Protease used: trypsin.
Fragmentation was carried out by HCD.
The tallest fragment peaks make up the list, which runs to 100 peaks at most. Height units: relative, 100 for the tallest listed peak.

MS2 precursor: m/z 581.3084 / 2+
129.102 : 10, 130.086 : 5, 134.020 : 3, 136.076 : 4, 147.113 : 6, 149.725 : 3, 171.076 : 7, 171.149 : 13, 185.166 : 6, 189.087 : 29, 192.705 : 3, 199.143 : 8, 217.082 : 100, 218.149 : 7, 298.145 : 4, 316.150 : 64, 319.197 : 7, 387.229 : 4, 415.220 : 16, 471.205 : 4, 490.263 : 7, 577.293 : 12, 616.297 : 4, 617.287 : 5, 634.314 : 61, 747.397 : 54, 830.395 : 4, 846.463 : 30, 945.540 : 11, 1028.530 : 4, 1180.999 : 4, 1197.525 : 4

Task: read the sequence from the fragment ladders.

The neutral mass is 1160.602 Da for the 2+ precursor at m/z 581.3084.

y-ion ladder, read starting at the C-terminus, from H2O plus a proton (19.018):
y1 147.113: +128.095 = K
y2 218.149: +71.036 = A
y3 319.197: +101.048 = T
y5 490.263: +171.066 = a gap (could be G + N, in either order)
y6 577.293: +87.030 = S
y7 634.314: +57.021 = G
y8 747.397: +113.083 = L/I
y9 846.463: +99.066 = V
y10 945.540: +99.077 = V
Beyond the last y ion, up to the whole peptide (MH+): 216.07 = a gap (could be D + T, or E + S, in either order)

In the b series, reading runs from the N-terminus and begins at a proton (1.007):
b2 217.082: +216.075 = a gap (could be D + T, or E + S, in either order)
b3 316.150: +99.068 = V
b4 415.220: +99.070 = V

Reading, N- to C-terminus: [gap 216.075]VVLGS[gap 171.066]TAK (unresolved stretches are given as masses). L stands for leucine or isoleucine, which have the same mass.

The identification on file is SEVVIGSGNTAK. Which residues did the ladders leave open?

- SE: calculated 216.075, observed 216.075
- GN: calculated 171.064, observed 171.066
The whole peptide comes to 1160.604 Da, against 1160.602 measured.

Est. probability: 99%
Marked peaks: [(217.082, "b2"), (316.150, "b3"), (634.314, "y7"), (747.397, "y8"), (846.463, "y9"), (189.087, "a2"), (415.220, "b4"), (171.149, "internal VV-CO"), (577.293, "y6"), (945.540, "y10"), (129.102, "y1-H2O"), (199.143, "internal VV"), (319.197, "y3"), (490.263, "y5"), (218.149, "y2"), (147.113, "y1"), (130.086, "y1-NH3"), (617.287, "y7-NH3"), (616.297, "y7-H2O")]